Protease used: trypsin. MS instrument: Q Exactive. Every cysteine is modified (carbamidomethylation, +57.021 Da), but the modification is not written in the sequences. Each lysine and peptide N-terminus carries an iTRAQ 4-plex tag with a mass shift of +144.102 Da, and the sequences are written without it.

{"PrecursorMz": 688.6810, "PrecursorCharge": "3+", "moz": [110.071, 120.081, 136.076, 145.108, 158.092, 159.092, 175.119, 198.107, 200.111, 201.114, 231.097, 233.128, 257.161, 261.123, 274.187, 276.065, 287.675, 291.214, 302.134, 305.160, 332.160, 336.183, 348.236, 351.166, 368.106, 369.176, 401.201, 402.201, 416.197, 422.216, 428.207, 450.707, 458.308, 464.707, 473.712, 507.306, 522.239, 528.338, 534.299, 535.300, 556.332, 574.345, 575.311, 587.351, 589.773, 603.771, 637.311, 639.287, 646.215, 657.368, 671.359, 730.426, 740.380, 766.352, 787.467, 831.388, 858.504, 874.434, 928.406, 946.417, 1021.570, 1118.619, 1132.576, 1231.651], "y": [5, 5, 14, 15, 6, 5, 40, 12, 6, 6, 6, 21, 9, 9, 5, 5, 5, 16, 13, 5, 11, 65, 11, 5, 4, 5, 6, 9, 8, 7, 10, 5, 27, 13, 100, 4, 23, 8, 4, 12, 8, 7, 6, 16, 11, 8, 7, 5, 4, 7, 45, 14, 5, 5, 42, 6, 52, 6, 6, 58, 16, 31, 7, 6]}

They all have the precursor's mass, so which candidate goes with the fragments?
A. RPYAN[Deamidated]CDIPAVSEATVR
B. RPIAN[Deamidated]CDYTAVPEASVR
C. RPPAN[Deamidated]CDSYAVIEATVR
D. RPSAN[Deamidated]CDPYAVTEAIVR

Chosen: D (RPSAN[Deamidated]CDPYAVTEAIVR).

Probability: 0.99
Annotation:
136.076 imm(Y)
145.108 whole tag
158.092 y1-NH3
175.119 y1
231.097 int TE
233.128 int PY-CO
257.161 y2-NH3
261.123 int PY
274.187 y2
276.065 int N[Deamidated]C
302.134 int TEA
332.160 int PYA
336.183 b5(2+)
401.201 int AVTE
416.197 b6(2+)
458.308 y4
464.707 b7-H2O(2+)
473.712 b7(2+)
522.239 b8(2+)
528.338 a4
556.332 b4
587.351 y5
603.771 b9(2+)
639.287 b10(2+)
646.215 int PSAN[Deamidated]CD
671.359 b5
787.467 y7
831.388 b6
858.504 y8
928.406 b7-H2O
946.417 b7
1021.570 y9
1118.619 y10